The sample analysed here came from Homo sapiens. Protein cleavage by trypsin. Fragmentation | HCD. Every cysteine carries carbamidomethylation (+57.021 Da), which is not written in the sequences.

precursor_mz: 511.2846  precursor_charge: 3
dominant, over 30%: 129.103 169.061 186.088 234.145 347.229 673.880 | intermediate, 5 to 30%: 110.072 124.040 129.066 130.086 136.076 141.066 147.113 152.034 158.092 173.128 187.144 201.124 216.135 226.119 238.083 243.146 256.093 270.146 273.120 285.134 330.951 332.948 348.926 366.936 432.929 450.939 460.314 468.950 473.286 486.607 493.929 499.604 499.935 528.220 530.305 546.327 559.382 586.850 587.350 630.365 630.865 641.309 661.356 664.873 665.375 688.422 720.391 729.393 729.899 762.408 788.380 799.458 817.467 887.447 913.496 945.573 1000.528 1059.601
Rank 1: GQSSINKEEVILSK, 0.99
Molecular formula: C65H114N18O24
Calculated monoisotopic mass: 1530.8253 Da
Intensity explained: 65%
Source protein: Outer kinetochore KNL1 complex subunit KNL1 (KNL1, Q8NG31)
Position in protein: 1482-1495
Protein's organism: Homo sapiens
Matched peaks: [(147.113, "y1"), (234.145, "y2"), (347.229, "y3"), (460.314, "y4"), (559.382, "y5"), (688.422, "y6"), (817.467, "y7"), (473.286, "y8^2"), (1059.601, "y9"), (530.305, "y9^2"), (586.850, "y10^2"), (630.365, "y11^2"), (673.880, "y12^2"), (186.088, "b2"), (273.120, "b3"), (129.103, "y1-H2O"), (130.086, "y1-NH3"), (216.135, "y2-H2O"), (799.458, "y7-H2O"), (664.873, "y12-H2O^2"), (729.393, "y13-NH3^2"), (169.061, "b2-NH3"), (256.093, "b3-NH3"), (158.092, "a2"), (173.128, "int(SI-CO)"), (201.124, "int(SI)"), (243.146, "int(NK)"), (587.350, "y10^2 13C"), (630.865, "y11^2 13C"), (729.899, "y13-NH3^2 13C")]
Apparently also in the isolation window: HFADGLETDGTLQK, charge 3, m/z 511.25; its peaks: b2 285.134, b5 528.220, y5 546.327, b6 641.309, y6 661.356